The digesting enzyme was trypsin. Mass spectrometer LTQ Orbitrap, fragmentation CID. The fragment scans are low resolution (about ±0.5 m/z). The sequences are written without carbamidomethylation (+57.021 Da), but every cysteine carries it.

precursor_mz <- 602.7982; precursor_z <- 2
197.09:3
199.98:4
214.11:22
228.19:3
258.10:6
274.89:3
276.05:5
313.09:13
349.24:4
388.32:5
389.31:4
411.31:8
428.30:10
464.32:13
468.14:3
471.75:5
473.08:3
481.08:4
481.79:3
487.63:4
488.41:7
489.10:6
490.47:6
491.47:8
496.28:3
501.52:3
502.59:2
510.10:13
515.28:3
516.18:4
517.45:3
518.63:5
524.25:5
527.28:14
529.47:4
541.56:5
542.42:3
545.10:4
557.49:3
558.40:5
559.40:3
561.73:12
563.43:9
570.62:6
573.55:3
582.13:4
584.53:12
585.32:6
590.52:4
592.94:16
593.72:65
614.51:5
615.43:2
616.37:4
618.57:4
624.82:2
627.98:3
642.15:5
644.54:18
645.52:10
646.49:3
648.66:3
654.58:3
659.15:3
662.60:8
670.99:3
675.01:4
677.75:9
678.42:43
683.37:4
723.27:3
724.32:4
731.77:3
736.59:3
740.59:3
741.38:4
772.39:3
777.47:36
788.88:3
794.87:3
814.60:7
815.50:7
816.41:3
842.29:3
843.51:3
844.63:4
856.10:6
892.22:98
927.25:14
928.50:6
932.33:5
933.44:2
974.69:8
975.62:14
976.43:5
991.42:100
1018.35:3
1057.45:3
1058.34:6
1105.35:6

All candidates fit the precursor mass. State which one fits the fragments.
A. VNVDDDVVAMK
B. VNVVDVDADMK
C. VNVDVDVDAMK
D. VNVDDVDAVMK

C

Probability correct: 0.99
Matched peaks: 991.42 -> y9; 892.22 -> y8; 593.72 -> parent-H2O++; 678.42 -> y6; 777.47 -> y7; 214.11 -> b2; 927.25 -> b9; 527.28 -> b5; 510.10 -> b5-NH3; 464.32 -> y4; 313.09 -> b3; 428.30 -> b4; 563.43 -> y5; 411.31 -> b4-NH3; 1058.34 -> b10; 724.32 -> b7-NH3; 349.24 -> y3; 741.38 -> b7; 197.09 -> b2-NH3; 723.27 -> b7-H2O